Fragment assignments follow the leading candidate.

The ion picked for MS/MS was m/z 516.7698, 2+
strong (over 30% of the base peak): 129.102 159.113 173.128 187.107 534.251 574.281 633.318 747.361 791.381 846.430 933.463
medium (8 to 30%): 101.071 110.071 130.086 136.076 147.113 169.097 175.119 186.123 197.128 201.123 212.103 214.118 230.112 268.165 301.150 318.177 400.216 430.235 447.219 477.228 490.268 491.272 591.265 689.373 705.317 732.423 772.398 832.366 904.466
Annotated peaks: 147.113 y1 +K; 318.177 y3 +GN; 447.219 y4 +E; 534.251 y5 +S; 633.318 y6 +V; 747.361 y7 +N; 846.430 y8 +V; 933.463 y9 +S; 187.107 b2 +VS; 400.216 b4 +VN; 129.102 y1-H2O; 130.086 y1-NH3; 301.150 y3-NH3; 169.097 b2-H2O; 268.165 b3-H2O; 159.113 a2; 186.123 internal VN-CO; 214.118 internal VN
Best match: VSVNVSEGNK (0.99)
Error: +0.3 ppm; Bond coverage: 8 of 9; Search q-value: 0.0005; Neutral mass: 1031.525 Da; Order taken from the database: G8-N9

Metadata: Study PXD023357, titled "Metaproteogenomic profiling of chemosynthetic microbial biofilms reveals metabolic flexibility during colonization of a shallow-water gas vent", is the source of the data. Sample conditions: organism: microbial mat metagenome (Epsilon- and Gammaproteobacteria); material: filamentous microbial biofilm; setting: shallow-water marine gas vent, about 3 m depth; extract: total protein, Laemmli buffer and urea, in-gel trypsin digest; method: label-free nanoLC-MS/MS, C18, Q Exactive HF, data-dependent acquisition. Peptides were generated by digestion with trypsin.